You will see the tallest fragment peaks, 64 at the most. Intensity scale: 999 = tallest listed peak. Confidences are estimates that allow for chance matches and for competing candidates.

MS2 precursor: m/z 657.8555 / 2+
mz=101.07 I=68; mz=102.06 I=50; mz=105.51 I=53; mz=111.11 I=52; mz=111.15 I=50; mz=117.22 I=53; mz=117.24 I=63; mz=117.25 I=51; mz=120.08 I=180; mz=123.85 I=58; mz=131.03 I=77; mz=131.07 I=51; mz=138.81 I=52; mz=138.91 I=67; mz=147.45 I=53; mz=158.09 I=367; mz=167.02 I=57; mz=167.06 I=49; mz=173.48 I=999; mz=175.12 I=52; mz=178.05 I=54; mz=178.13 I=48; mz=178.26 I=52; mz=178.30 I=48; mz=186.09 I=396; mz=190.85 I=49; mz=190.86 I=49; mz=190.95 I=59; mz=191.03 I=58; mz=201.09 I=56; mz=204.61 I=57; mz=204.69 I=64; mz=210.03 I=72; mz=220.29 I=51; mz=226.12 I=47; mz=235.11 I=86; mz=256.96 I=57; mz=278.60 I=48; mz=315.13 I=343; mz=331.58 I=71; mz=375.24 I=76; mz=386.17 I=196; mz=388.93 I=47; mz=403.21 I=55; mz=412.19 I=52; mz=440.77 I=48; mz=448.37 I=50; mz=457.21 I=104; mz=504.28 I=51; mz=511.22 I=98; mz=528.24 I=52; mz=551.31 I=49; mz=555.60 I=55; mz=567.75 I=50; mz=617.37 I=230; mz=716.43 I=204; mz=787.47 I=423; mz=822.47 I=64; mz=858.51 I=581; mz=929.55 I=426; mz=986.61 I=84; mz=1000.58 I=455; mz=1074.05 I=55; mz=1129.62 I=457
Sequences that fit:
* [+57.0215]-GAEAAAAVLETVR: 0.65
Measured neutral mass: 1313.696 Da
Labelled peaks: [(102.06, "immonium E"), (158.09, "a2+"), (175.12, "y1+"), (186.09, "b2+"), (201.09, "int(AE)"), (315.13, "b3+"), (375.24, "y3+"), (386.17, "b4+"), (457.21, "b5+"), (504.28, "y4+"), (528.24, "b6+"), (617.37, "y5+"), (716.43, "y6+"), (787.47, "y7+"), (858.51, "y8+"), (929.55, "y9+"), (1000.58, "y10+"), (1129.62, "y11+")]

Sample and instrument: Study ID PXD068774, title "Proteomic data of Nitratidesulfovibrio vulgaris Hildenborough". The biological material was derived from Nitratidesulfovibrio vulgaris str. Hildenborough. Sample details: strain: Hildenborough DSM 644; material: whole cell pellet; treatment: no sulfamethoxazole; dose: 0 µM; medium: hydrogen, acetate, sulfate; time: day 31, late stationary phase; extract: tryptic digest of crude extract. The peptides come from proteins digested with trypsin. Fragmentation was carried out by HCD, with Orbitrap Fusion as the instrument.